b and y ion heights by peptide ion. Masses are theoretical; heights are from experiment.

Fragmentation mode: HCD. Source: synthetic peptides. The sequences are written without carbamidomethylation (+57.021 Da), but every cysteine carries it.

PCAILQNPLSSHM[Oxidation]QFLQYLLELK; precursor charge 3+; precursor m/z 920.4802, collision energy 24
1. 258.091  75 <b2>
2. 260.197  25 <y2>
3. 329.128  75 <b3>
4. 442.212  75 <b4>
5. 555.296  25 <b5>
6. 982.021  50 <y16^2>
7. 1039.043  50 <y17^2>
8. 1103.072  50 <y18^2>
9. 1159.614  100 <y19^2>
10. 1216.156  50 <y20^2>
11. 1251.675  100 <y21^2>

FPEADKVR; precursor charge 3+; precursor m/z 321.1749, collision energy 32
1. 175.119  49 <y1>
2. 259.158  6 <y4^2>
3. 274.187  33 <y2>
4. 294.677  9 <y5^2>
5. 402.282  62 <y3>
6. 407.725  10 <y7^2>
7. 517.309  21 <y4>
8. 588.346  78 <y5>
9. 717.389  100 <y6>

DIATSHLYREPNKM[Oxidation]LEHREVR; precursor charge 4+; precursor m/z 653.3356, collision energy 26
1. 229.118  23 <b2>
2. 274.187  8 <y2>
3. 348.699  15 <y5^2>
4. 708.369  8 <y16^3>
5. 737.380  15 <y17^3>
6. 771.062  31 <y18^3>
7. 779.718  8 <b19^3>
8. 794.741  100 <y19^3>

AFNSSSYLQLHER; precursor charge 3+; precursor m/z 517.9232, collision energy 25
1. 175.119  2 <y1>
2. 219.113  19 <b2>
3. 304.162  3 <y2>
4. 333.156  3 <b3>
5. 398.227  2 <y6^2>
6. 441.220  8 <y3>
7. 479.759  4 <y7^2>
8. 523.275  11 <y8^2>
9. 554.305  6 <y4>
10. 566.791  20 <y9^2>
11. 610.307  35 <y10^2>
12. 667.328  100 <y11^2>
13. 682.363  9 <y5>
14. 740.863  6 <y12^2>
15. 795.447  6 <y6>
16. 958.510  3 <y7>
17. 1045.542  3 <y8>
18. 1132.575  3 <y9>

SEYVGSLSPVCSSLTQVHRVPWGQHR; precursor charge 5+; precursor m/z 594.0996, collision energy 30
1. 147.417  3 <y3^3>
2. 175.119  27 <y1>
3. 217.082  51 <b2>
4. 380.145  37 <b3>
5. 390.699  12 <y6^2>
6. 479.214  8 <b4>
7. 497.258  5 <y4>
8. 500.936  5 <y12^3>
9. 518.283  15 <y8^2>
10. 536.235  4 <b5>
11. 538.631  6 <y13^3>
12. 567.641  5 <y14^3>
13. 586.813  55 <y9^2>
14. 596.652  21 <y15^3>
15. 623.267  18 <b6>
16. 636.347  31 <y10^2>
17. 649.995  94 <y16^3>
18. 683.018  19 <y17^3>
19. 700.376  40 <y11^2>
20. 715.369  85 <y18^3>
21. 736.351  23 <b7>
22. 744.380  37 <y19^3>
23. 750.900  68 <y12^2>
24. 780.390  29 <y6>
25. 807.442  41 <y13^2>
26. 850.958  51 <y14^2>
27. 879.458  6 <y7>
28. 894.474  73 <y15^2>
29. 966.462  14 <b18^2>
30. 974.490  100 <y16^2>
31. 1024.024  24 <y17^2>
32. 1072.550  18 <y18^2>

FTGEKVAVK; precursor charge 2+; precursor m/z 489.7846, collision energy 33
1. 147.113  72 <y1>
2. 246.181  10 <y2>
3. 249.123  33 <b2>
4. 282.145  3 <b5^2>
5. 317.218  17 <y3>
6. 365.727  23 <y7^2>
7. 416.250  51 <y8^2>
8. 435.187  7 <b4>
9. 544.382  15 <y5>
10. 563.282  4 <b5>
11. 662.351  17 <b6>
12. 673.424  4 <y6>
13. 730.446  100 <y7>
14. 733.388  26 <b7>
15. 831.493  51 <y8>